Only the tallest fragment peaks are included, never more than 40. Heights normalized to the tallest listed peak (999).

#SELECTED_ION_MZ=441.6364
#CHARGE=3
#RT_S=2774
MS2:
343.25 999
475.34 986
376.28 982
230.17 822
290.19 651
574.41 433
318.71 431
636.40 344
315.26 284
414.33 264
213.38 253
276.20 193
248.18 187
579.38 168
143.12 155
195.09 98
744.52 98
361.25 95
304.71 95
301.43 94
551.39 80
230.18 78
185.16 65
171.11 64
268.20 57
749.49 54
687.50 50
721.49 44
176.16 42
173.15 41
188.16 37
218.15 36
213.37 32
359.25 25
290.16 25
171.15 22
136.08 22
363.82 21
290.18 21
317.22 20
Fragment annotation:
143.12  int(GL-28)
171.11  int(GL)
195.09  int(HG)
230.17  whole tag
290.19  b3(2+)
315.26  a1
318.71  b4(2+)
343.25  b1
359.25  y1-17
376.28  y1
414.33  a2
475.34  y2
551.39  a3
574.41  y3
579.38  b3
636.40  b4
687.50  y4
721.49  a5
744.52  y5
749.49  b5
Potential peptides:
1) [TMT6plex]-LVHGLVVK[TMT6plex] (prob. 99%)
Modifications: a TMT 6/10/11-plex tag on the N-terminus and a TMT 6/10/11-plex tag on K8 | Molecular formula: C57[13C]8H113N13[15N]2O13 | Monoisotopic mass: 1321.8851 Da | Bond coverage: 6 of 7 | Source protein: General receptor for phosphoinositides 1-associated scaffold protein (Tamalin, Q9JJA9) | Residues: 224-231 | Protein's organism: Mus musculus | Neutral mass: 1321.887 Da | Stretches of unproven order: V2-H3

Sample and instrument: The sample was prepared from Mus musculus. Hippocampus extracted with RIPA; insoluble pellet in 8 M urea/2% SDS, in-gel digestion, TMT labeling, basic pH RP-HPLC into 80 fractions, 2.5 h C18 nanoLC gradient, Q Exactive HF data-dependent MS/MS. The sample: run type: fraction series; material: hippocampus; time: 12 months of age; extract: RIPA-insoluble fraction (8 M urea, 2% SDS); tmt mix: wild type and N40K transgenic; fraction: 36. Digested with trypsin. The mass spectrometer used was Q Exactive HF, with HCD as the fragmentation method.